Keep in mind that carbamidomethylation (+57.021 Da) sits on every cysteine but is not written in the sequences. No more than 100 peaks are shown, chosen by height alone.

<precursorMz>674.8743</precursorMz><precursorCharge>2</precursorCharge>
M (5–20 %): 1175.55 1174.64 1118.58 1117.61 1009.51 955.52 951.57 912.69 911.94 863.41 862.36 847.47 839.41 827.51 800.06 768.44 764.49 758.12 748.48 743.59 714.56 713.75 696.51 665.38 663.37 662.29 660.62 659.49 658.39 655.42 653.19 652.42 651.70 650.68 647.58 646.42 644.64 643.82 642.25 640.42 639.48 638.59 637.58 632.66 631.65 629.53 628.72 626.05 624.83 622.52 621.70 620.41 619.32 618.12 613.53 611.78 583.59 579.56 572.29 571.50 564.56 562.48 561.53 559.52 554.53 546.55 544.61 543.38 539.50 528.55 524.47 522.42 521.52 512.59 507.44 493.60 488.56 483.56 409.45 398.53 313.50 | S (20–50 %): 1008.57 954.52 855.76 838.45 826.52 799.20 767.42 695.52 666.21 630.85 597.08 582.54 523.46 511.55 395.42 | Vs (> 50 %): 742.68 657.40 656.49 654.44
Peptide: GVALGLALMQYGR
Certainty: high
Modified residues: none | Calculated mass: 1347.7333 Da | Precursor error: +0.6 ppm | Matched intensity: 41% | Bond coverage: 12 of 12 | Protein match: 26S proteasome non-ATPase regulatory subunit 1 homolog (CHLRE_17g727950v5, A0A2K3CQS9) | Species: Chlamydomonas reinhardtii | Neutral mass: 1347.734 Da | Stretches of unproven order: none
Assignments:
mz,ion
654.44,y5
838.45,y7
767.42,y6
523.46,y4
582.54,b7
695.52,b8
826.52,b9
1008.57,y9
395.42,y3
954.52,b10
666.21,p-H2O²⁺
511.55,b6
597.08,y11²⁺
561.53,y10²⁺
655.42,y5+i
1117.61,b11
839.41,y7+i
768.44,y6+i
646.42,y12²⁺
1009.51,y9+i
955.52,b10+i
1118.58,b11+i
951.57,y8
827.51,b9+i
696.51,b8+i
583.59,b7+i
524.47,y4+i
1174.64,b12
512.59,b6+i
1175.55,b12+i

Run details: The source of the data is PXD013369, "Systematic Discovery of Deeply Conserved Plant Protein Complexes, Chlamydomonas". The material is from Chlamydomonas reinhardtii. Recorded for this sample: run type: fraction series; material: whole cells; fraction: 50. Proteins were cut into peptides with trypsin. The peptide ions were fragmented by CID. Fragments were measured at unit resolution, so match them within 0.5 m/z.